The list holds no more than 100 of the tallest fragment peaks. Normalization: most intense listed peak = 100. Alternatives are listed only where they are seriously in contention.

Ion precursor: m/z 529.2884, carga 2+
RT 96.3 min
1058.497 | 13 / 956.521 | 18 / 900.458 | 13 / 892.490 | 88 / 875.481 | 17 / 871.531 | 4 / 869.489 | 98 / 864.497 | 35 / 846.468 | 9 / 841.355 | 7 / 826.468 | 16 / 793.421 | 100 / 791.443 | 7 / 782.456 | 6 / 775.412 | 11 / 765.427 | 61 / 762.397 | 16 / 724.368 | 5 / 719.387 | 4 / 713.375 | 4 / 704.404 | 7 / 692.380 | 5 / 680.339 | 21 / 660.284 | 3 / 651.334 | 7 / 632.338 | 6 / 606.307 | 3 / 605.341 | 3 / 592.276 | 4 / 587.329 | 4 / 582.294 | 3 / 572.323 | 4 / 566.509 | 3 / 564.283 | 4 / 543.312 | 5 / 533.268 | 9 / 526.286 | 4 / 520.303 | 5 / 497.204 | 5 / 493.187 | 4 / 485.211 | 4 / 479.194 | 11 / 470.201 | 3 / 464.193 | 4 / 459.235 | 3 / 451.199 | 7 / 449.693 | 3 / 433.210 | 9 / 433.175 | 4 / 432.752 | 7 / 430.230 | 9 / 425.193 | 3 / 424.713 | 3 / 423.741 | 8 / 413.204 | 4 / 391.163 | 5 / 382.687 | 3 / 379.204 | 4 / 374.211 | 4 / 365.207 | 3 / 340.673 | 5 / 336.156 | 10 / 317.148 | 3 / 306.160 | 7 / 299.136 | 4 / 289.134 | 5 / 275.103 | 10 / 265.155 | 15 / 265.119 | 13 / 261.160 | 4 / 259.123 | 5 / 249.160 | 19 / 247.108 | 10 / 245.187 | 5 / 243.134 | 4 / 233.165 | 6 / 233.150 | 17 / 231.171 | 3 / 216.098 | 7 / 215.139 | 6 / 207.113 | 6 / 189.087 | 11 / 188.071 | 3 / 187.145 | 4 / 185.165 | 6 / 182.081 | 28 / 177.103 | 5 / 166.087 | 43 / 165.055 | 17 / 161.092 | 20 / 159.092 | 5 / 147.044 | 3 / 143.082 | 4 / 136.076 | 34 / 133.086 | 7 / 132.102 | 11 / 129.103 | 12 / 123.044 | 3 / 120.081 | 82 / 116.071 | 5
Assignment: TSSTRFLVF
Est. probability: 0.99
Runners-up: none
Molecular formula: C49H76N12O14
Error: +1.7 ppm
Labelled peaks: {"120.081": "imm(F)", "161.092": "a2", "166.087": "y1", "189.087": "b2", "233.165": "int FL-CO", "261.160": "int FL", "265.155": "y2", "340.673": "b6++", "533.268": "b5", "680.339": "b6", "765.427": "y6-NH3", "775.412": "b7-H2O", "782.456": "y6", "793.421": "b7", "864.497": "a8", "869.489": "y7", "892.490": "b8", "956.521": "y8"}

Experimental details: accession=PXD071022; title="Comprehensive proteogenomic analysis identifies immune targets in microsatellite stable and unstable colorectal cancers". Organism(s): Homo sapiens. Sample details: material: primary tumor tissue (colon); clinical group: mucinous adenocarcinoma; extract: HLA class I peptides (W6/32 immunoprecipitation). The peptides under study were measured in the absence of a protease digestion step. Spectra from Orbitrap Ascend.